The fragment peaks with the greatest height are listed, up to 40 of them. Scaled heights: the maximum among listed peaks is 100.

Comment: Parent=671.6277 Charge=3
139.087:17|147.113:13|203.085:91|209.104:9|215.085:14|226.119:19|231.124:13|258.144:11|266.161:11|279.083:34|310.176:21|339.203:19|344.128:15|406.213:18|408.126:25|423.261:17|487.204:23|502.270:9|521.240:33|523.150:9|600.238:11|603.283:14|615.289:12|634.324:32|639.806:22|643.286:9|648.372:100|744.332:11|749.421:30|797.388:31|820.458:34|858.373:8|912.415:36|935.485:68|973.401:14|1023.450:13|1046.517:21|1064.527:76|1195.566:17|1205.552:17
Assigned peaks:
ion	m/z
y1+	147.113
y3+	406.213
y4+	521.240
y5+	634.324
y6+	797.388
y7+	912.415
b2+	266.161
b5+	615.289
b6+	744.332
b7+	858.373
b8+	973.401
b8++	487.204
y2-NH3+	258.144
y8-NH3+	1023.450
b10-NH3++	600.238
ID: KHSFDENDQDYLDMQK, 0.99
Modified residues: none
Chemical formula: C85H125N23O32S
Calculated mass: 2011.8582 Da
Precursor error: +1.5 ppm
Cleavages seen: 11 of 15
From protein: Putative polysaccharide biosynthesis protein (PBR_1868, D8DUW5)
Observed mass: 2011.861 Da
Residues the ladder does not order: K1-H2, S3-D5, M14-Q15
Probable second peptide in the scan: M[+15.9949]MEDATPQLYK [z=2] - b2+ 279.083, y2+ 310.176, b3+ 408.126, y3+ 423.261, b4+ 523.150, y5+ 648.372, y6+ 749.421, y7+ 820.458, y8+ 935.485, y9+ 1064.527, y10+ 1195.566

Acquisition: Organism: Segatella baroniae B14. Sample details: strain: B14; material: cells; medium: M2-B. Peptides were generated by digestion with trypsin. The spectra come from Q Exactive HF, and fragmentation was by HCD.